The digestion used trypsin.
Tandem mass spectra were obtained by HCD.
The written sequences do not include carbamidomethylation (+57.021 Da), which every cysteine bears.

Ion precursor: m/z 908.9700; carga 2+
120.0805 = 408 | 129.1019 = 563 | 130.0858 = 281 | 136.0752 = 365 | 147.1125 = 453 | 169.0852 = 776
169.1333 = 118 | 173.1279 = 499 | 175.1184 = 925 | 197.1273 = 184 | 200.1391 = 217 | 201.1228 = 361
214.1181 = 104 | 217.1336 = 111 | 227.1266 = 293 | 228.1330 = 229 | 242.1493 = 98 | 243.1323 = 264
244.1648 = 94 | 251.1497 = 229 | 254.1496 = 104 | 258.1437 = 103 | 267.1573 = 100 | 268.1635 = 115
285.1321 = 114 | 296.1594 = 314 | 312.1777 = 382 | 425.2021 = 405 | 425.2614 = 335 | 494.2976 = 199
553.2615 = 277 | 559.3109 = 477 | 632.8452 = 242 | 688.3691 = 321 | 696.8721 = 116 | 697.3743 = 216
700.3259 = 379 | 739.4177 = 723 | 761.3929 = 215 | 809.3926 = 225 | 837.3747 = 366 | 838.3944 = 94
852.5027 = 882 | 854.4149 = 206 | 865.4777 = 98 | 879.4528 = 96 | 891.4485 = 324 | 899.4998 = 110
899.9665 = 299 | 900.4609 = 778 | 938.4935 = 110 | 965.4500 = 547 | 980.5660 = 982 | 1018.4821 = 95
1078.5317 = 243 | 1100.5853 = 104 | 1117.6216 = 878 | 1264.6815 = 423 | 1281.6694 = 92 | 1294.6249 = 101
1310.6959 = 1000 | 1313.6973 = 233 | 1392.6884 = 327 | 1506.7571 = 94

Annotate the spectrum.
175.12 y1 +R, 312.18 y2 +H, 425.26 y3 +L, 739.42 y6 +SQV, 852.50 y7 +L, 980.57 y8 +Q, 1117.62 y9 +H, 559.31 y9^2, 1264.68 y10 +F, 632.85 y10^2, 696.87 y11^2 +Q, 761.39 y12^2 +E, 296.16 b3 +[-17.0265]-QAL, 425.20 b4 +E, 553.26 b5 +Q, 700.33 b6 +F, 837.37 b7 +H, 965.45 b8 +Q, 1078.53 b9 +L, 1392.69 b12 +SQV, 1100.59 y9-NH3, 688.37 y11-NH3^2, 268.16 a3, 809.39 a7, 899.97 precursor-H2O^2, 900.46 precursor-NH3^2, 173.13 internal LS-CO, 200.14 internal QV-CO, 201.12 internal LS, 228.13 internal QV, 242.15 internal QL, 243.13 internal LE, 251.15 internal LH, 285.13 internal FH, 120.08 F immonium

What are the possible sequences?
1. [-17.0265]-QALEQFHQLSQVLHR, probability 99%

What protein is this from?
Anaphase-promoting complex subunit 2 (ANAPC2, Q9UJX6), residues 235 to 249.

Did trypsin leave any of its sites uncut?
Zero missed sites.

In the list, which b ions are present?
b3, b4, b5, b6, b7, b8, b9 and b12.

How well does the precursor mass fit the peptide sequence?
Calculated m/z 908.9763 implies an error of -6.9 ppm.